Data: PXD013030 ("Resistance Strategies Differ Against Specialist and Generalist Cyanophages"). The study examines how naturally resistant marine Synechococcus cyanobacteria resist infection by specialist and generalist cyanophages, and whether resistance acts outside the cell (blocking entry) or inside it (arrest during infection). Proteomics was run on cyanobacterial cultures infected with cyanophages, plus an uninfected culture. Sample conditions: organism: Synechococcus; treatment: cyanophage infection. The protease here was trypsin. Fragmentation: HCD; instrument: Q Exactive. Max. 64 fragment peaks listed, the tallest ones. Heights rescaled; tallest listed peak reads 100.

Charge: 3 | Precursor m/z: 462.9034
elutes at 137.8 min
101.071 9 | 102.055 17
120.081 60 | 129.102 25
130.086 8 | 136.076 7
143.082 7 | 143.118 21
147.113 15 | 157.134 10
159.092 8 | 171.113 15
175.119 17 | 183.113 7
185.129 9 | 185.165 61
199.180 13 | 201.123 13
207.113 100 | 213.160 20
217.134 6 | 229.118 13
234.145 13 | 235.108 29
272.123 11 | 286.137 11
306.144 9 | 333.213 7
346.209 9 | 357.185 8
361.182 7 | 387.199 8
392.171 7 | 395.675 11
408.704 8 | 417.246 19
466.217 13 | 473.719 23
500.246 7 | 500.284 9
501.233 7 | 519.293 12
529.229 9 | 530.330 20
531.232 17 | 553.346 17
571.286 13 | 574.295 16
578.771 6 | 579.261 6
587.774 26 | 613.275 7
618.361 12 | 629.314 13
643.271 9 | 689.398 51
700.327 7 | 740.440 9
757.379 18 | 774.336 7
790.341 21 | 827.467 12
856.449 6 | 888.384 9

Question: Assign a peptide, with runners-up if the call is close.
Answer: LVLDGVFNHC(cam)GR
Est. probability: 0.99

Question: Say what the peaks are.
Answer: 185.17 [a2] | 120.08 [imm(F)] | 587.77 [y10 2+] | 473.72 [y8 2+] | 790.34 [y6] | 213.16 [b2] | 175.12 [y1] | 531.23 [y9 2+] | 272.12 [int. DGV] | 286.14 [int. LDG] | 395.68 [y6 2+] | 643.27 [y5] | 529.23 [y4] | 392.17 [y3] | 579.26 [y10-NH3 2+] | 578.77 [y10-H2O 2+]

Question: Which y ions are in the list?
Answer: y1, y3, y4, y5, y6, y8, y9 and y10.

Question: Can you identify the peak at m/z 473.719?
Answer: It is y8 2+ at m/z 473.719: the last 8 residues (GVFNHCGR), charge 2+.